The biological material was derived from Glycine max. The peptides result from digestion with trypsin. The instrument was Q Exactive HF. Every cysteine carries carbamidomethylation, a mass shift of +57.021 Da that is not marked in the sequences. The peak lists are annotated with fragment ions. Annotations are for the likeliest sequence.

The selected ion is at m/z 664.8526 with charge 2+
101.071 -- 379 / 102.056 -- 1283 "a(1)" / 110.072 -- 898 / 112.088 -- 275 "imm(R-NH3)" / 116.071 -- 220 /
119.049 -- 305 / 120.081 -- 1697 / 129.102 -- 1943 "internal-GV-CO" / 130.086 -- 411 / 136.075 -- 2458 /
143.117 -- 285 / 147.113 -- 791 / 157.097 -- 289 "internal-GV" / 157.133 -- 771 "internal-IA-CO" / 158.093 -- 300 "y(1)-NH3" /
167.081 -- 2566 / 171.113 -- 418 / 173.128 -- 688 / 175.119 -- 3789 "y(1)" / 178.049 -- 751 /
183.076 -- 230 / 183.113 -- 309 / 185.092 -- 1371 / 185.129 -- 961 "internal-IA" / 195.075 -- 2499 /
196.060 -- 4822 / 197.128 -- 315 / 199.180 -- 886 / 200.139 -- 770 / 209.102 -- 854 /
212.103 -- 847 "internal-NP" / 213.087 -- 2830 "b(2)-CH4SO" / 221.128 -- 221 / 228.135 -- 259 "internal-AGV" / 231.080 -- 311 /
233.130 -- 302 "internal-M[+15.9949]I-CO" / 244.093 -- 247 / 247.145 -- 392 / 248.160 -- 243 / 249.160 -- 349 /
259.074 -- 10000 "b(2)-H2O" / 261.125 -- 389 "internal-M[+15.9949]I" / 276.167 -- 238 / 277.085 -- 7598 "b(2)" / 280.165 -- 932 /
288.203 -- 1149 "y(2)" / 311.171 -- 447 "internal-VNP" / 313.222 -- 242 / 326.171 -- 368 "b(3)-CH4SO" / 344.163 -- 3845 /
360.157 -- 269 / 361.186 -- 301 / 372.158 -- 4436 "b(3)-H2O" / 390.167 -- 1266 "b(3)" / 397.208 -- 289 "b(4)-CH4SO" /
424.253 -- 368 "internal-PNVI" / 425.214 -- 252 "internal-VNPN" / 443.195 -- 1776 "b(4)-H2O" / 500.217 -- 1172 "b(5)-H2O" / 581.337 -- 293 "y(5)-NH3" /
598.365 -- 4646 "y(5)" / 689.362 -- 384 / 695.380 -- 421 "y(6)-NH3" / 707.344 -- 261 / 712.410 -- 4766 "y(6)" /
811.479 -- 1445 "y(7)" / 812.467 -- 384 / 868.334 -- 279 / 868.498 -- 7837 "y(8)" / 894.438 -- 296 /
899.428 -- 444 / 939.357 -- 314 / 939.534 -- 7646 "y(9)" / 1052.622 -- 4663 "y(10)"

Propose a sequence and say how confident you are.
EM[+15.9949]IAGVNPNVIR, 99%

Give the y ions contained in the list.
y1, y2, y5, y6, y7, y8, y9 and y10.

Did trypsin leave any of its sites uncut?
No.

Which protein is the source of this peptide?
Lipoxygenase (LOC100815477, I1KUQ3), residues 376 to 387; number of other genes with the same peptide: 3.